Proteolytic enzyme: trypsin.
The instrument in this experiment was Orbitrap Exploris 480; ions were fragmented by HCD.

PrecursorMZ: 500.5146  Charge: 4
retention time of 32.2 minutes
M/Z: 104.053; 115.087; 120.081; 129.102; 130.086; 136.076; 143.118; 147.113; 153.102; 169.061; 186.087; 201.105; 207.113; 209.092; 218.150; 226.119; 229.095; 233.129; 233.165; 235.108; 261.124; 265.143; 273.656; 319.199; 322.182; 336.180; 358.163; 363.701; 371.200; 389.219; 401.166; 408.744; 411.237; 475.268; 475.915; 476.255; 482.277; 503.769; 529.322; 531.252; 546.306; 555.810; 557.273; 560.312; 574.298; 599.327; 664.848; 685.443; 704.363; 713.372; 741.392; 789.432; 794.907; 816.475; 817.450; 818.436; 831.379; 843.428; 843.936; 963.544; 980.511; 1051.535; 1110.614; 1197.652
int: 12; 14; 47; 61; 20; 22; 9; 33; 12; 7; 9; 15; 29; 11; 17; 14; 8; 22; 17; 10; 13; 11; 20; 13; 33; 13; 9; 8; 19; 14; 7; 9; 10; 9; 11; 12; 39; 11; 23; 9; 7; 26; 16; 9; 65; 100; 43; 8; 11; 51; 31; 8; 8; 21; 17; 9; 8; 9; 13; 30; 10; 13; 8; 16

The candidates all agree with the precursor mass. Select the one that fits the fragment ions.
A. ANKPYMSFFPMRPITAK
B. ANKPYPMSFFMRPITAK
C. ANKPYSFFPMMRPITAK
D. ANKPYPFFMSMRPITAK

Answer B: ANKPYPMSFFMRPITAK.

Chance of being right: 99%
Peaks accounted for: 599.327 y10²⁺ | 574.298 b5 | 129.102 y1-H2O | 713.372 y12²⁺ | 120.081 immonium F | 664.848 y11²⁺ | 482.277 y8²⁺ | 147.113 y1 | 963.544 y8 | 207.113 int SF-CO | 555.810 y9²⁺ | 233.129 int PY-CO | 136.076 immonium Y | 816.475 y7 | 130.086 y1-NH3 | 218.150 y2 | 1197.652 y10 | 557.273 b5-NH3 | 389.219 int KPY | 336.180 b6²⁺ | 843.936 y14²⁺ M+1 | 319.199 y3 | 261.124 int PY | 104.053 immonium M | 704.363 y12-H2O²⁺ | 475.915 y12³⁺ | 411.237 b4 | 235.108 int SF | 186.087 b2 | 408.744 y7²⁺ | 843.428 y14²⁺ | 1110.614 y9 | 685.443 y6 | 794.907 y13²⁺ | 546.306 a5 | 169.061 b2-NH3